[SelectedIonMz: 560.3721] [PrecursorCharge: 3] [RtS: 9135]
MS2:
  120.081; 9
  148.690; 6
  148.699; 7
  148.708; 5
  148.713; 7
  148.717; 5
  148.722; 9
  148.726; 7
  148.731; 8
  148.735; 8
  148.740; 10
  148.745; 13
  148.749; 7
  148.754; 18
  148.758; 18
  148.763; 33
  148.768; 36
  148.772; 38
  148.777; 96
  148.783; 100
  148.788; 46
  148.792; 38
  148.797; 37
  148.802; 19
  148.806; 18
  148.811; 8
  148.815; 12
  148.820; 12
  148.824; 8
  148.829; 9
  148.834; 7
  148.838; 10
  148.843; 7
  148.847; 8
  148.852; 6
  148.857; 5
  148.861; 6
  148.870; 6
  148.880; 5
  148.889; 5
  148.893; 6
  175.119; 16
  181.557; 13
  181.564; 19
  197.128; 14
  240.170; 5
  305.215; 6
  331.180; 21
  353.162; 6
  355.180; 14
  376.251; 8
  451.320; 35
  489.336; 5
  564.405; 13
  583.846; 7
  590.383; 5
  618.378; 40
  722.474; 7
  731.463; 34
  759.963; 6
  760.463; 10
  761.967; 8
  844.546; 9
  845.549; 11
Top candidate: [+304.2071]-AIEIIISALK[+304.2071]
P(correct): 0.99
Competing matches: none found
Modified residues: a TMTpro tag on the N-terminus and a TMTpro tag on K10
Molecular formula: C66[13C]14H141N13[15N]4O20
Theoretical neutral mass: 1678.0890 Da
Protein: Kinesin-like protein KIF14 (KIF14, Q15058)
Position in protein: 1513-1522
Taxon: Homo sapiens
Observed mass: 1678.094 Da
Residues whose order the peaks leave open: S7-A8
Peak labels: cleaved tag 305.215; b1 376.251; y1 451.320; b2 489.336; y2 564.405; a3 590.383; b3 618.378; y4 722.474; b4 731.463; b5 844.546

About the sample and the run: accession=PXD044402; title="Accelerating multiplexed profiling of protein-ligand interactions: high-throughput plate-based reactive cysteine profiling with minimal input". Source organism: Homo sapiens. Recorded for this sample: strain: HEK293T; material: cell lysate; extract: DBIA-labelled cysteine peptides, streptavidin enrichment. The protease here was trypsin. Instrument used: Orbitrap Eclipse. Fragmentation used: HCD.